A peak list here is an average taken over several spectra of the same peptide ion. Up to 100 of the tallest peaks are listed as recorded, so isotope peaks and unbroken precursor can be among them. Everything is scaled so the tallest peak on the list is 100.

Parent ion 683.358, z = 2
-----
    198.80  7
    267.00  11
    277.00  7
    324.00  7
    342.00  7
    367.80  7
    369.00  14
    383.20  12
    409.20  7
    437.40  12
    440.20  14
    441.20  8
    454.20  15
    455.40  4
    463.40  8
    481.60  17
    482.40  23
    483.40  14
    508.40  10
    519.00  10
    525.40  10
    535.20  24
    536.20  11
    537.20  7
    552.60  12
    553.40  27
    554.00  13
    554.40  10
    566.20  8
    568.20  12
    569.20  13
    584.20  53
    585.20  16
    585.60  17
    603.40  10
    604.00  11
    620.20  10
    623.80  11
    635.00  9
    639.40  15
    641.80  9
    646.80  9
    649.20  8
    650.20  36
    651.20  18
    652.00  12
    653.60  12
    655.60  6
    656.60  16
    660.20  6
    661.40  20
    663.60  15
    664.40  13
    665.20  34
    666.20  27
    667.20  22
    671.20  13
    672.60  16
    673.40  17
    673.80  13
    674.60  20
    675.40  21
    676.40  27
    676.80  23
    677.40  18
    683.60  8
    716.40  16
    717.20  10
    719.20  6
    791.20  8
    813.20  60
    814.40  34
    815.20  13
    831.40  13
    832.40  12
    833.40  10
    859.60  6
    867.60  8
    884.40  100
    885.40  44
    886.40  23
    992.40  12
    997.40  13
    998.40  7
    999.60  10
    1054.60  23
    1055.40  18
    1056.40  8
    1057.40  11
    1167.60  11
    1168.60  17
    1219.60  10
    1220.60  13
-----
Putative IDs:
- VVIGIAYDC[+57.0215]VEK | 99%
Matched intensity: 36%
Peaks accounted for:
482.40,b5
535.20,y4
536.20,y4 iso1
553.40,b6
584.20,y10²⁺
650.20,y5
651.20,y5 iso1
674.60,prec-H2O²⁺
716.40,b7
813.20,y6
831.40,b8
884.40,y7
885.40,y7 iso1
997.40,y8
998.40,y8 iso1
1054.60,y9
1055.40,y9 iso1
1167.60,y10
1219.60,b11

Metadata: The sample was prepared from Danio rerio. Fragmentation was done with CID. Low-resolution MS/MS; allow 0.5 m/z on fragment masses.